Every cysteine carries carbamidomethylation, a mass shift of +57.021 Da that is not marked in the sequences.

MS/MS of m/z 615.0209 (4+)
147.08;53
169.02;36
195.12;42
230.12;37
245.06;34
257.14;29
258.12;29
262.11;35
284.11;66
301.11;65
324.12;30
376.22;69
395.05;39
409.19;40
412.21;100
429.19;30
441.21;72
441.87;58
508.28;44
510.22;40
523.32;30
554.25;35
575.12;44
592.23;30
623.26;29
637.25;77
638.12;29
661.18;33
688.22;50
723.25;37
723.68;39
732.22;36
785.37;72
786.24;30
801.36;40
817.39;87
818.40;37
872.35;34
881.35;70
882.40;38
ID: QGDQYSCMVGHEALPM(+15.99)NFTQK
Estimated confidence: high
Modified residues: oxidation on M16; Formula: C103H157N29O35S3; Theoretical neutral mass: 2456.0559 Da; Error: -0.6 ppm; Share of listed intensity explained: 32%; Observed mass: 2456.054 Da; Order taken from the database: Q1-D3, S6-A13, P15-M16, T19-Q20
Assignments:
ion	m/z
y1	147.08
y3	376.22
y4	523.32
y5	637.25
y7	881.35
b3	301.11
b4	429.19
b5	592.23
b13²⁺	732.22
y2-H2O	257.14
y2-NH3	258.12
y5 iso1	638.12
y7 iso1	882.40

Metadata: The sample was sourced from Mus musculus. The peptides come from proteins digested with trypsin. Fragment tolerance: 0.5 m/z.